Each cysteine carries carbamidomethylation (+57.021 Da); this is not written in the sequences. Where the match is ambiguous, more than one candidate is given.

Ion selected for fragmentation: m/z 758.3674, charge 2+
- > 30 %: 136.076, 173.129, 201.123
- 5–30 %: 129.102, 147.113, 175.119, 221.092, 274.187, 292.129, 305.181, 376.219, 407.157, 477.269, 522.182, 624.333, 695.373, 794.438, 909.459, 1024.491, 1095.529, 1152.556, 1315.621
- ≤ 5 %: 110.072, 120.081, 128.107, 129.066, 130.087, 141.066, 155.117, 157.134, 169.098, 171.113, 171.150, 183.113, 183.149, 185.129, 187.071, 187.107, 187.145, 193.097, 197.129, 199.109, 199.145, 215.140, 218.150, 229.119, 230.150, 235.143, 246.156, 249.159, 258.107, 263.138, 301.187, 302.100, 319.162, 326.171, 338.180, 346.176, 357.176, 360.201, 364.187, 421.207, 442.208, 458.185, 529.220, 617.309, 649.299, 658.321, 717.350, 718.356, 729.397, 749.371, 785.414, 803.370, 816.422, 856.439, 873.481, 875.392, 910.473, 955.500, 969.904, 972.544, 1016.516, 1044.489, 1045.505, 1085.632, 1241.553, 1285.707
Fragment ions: y1 +K (147.113) | y2 +A (218.150) | y3 +S (305.181) | y4 +A (376.219) | y5 +T (477.269) | y6 +F (624.333) | y7 +A (695.373) | y8 +V (794.438) | y9 +D (909.459) | y10 +D (1024.491) | y11 +A (1095.529) | y12 +G (1152.556) | y13 +Y (1315.621) | b2 +TV (201.123) | b3 +Y (364.187) | b4 +G (421.207) | y1-H2O (129.102) | y1-NH3 (130.087) | y13-H2O²⁺ (649.299) | b2-H2O (183.113) | b3-H2O (346.176) | a2 (173.129) | parent-H2O²⁺ (749.371) | internal GA (129.066) | internal VA (171.113) | internal AD (187.071) | internal YG-CO (193.097) | internal YG (221.092) | internal VY-CO (235.143) | internal VY (263.138) | internal YGA (292.129) | internal ADD (302.100) | internal YGAD (407.157) | imm(F) (120.081) | imm(Y) (136.076)
Hits:
1. TVYGADDVAFTASAK, probability 0.99
Molecular formula: C67H102N16O24
Monoisotopic mass: 1514.7253 Da
Explained intensity: 80%
Backbone bonds with an ion: 13 of 14
Source protein: Formate--tetrahydrofolate ligase (fhs, Q1DFW5)
Residues: 446-460

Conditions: Biological source: Myxococcus xanthus DK 1622. The sample: strain: DK1622 derivative. Enzymatic digestion was performed using trypsin. Instrument = Q Exactive.